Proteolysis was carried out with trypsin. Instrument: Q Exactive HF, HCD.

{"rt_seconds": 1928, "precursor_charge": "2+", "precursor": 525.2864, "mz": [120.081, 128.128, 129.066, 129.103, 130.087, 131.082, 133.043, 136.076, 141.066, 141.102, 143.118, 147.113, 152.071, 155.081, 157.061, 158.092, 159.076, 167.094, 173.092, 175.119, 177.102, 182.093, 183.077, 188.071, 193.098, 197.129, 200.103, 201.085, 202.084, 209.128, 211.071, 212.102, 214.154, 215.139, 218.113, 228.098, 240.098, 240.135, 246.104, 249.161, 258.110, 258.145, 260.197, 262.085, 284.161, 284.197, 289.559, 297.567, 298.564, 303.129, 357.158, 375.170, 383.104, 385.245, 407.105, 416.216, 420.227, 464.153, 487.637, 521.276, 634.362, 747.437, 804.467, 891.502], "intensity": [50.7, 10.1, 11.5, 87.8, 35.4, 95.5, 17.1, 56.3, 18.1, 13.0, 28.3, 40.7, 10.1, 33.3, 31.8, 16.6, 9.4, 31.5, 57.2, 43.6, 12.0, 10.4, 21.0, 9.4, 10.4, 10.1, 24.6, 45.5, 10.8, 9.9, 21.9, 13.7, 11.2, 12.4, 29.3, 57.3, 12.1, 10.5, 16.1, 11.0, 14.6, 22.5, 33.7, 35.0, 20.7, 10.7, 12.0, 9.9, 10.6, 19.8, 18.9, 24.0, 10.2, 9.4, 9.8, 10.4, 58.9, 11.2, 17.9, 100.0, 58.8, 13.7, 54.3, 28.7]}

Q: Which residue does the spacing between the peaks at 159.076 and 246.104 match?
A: The match is serine (S): gap 87.028, residue mass 87.032.

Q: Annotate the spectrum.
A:
y1-H2O: 129.103
y1-NH3: 130.087
a1: 131.082
imm(C(cam)): 133.043
y1: 147.113
b1: 159.076
a2: 218.113
b2-H2O: 228.098
int. SGL-H2O: 240.135
b2: 246.104
int. SGL: 258.145
y2: 260.197
int. GLI: 284.197
b3: 303.129
int. ITC(+57.02)-H2O: 357.158
int. ITC(+57.02): 375.170
int. GLIT: 385.245
b4: 416.216
y3: 420.227
y4: 521.276
y5: 634.362
y6: 747.437
y7: 804.467
y8: 891.502

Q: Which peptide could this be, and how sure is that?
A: (+57.02)-TSGLITC(+57.02)LK
Confidence: high

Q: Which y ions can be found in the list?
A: y1, y2, y3, y4, y5, y6, y7 and y8.